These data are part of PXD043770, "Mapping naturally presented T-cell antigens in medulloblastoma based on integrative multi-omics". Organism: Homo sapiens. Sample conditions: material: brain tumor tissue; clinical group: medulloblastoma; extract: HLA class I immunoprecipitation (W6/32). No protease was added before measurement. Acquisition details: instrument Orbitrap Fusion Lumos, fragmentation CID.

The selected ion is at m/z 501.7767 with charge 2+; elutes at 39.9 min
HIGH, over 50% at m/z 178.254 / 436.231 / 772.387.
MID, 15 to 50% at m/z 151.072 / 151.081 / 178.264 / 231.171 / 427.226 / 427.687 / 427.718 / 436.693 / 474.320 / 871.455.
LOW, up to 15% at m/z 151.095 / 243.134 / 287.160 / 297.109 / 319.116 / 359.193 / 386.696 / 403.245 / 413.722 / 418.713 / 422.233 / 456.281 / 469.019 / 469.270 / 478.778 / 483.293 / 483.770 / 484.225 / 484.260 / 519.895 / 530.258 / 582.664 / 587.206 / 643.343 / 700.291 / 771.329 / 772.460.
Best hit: TEKGNLEVL
Confidence: 0.99
Mods: none
Formula: C43H75N11O16
Monoisotopic mass: 1001.5393 Da
Intensity explained: 46%
Observed mass: 1001.539 Da
Order not shown by the fragments: T1-E2, G4-N5
Matched peaks:
231.171 y2
772.460 y7
359.193 b3
530.258 b5
643.343 b6
772.387 b7
386.696 b7 2+
871.455 b8
436.231 b8 2+
427.226 b8-H2O 2+
427.718 b8-NH3 2+
243.134 internal LE